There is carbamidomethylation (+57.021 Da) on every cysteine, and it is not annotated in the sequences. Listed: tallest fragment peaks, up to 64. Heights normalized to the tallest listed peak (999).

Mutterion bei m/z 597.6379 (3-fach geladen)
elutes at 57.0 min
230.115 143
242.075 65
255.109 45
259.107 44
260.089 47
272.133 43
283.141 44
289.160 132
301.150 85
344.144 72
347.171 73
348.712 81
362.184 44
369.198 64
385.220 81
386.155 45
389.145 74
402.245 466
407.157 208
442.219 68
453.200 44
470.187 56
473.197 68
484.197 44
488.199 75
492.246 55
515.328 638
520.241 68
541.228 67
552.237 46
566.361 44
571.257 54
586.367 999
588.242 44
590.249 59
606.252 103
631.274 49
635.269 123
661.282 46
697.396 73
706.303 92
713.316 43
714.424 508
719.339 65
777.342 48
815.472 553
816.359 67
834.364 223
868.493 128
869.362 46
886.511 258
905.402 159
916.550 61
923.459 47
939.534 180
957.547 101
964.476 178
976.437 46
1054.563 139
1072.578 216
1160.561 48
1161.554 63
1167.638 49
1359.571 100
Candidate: AQFGSDLDAATQALLNR, near certain, 99%
Modifications: none | Formula: C76H123N23O27 | Precursor error: -2.2 ppm | Intensity explained: 74% | Bonds covered: 11 of 16 | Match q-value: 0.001 | Neutral mass: 1789.892 Da | Specificity: one end was not made by the enzyme | Residues the ladder does not order: A1-F3, G4-D6, N16-R17
Matched peaks: 230.12 [int(TQ)], 242.08 [int(GSD-H2O)], 260.09 [int(GSD)], 272.13 [y2-NH3], 283.14 [int(ATQ-H2O)], 289.16 [y2], 301.15 [int(ATQ)], 344.14 [int(DLD)], 347.17 [b3], 385.22 [y3-NH3], 402.25 [y3], 407.16 [int(FGSD)], 515.33 [y4], 586.37 [y5], 588.24 [b6-H2O], 606.25 [b6], 697.40 [y6-NH3], 714.42 [y6], 719.34 [b7], 815.47 [y7], 816.36 [b8-H2O], 834.36 [b8], 868.49 [y8-H2O], 886.51 [y8], 905.40 [b9], 939.53 [y9-H2O], 957.55 [y9], 976.44 [b10], 1054.56 [y10-H2O], 1072.58 [y10], 1167.64 [y11-H2O]

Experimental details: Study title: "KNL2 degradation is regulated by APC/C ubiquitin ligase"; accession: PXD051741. Organism of origin: Arabidopsis thaliana. The sample: extract: IgG bead affinity purification, in-gel tryptic digest. Digestion: trypsin. Spectra from maXis.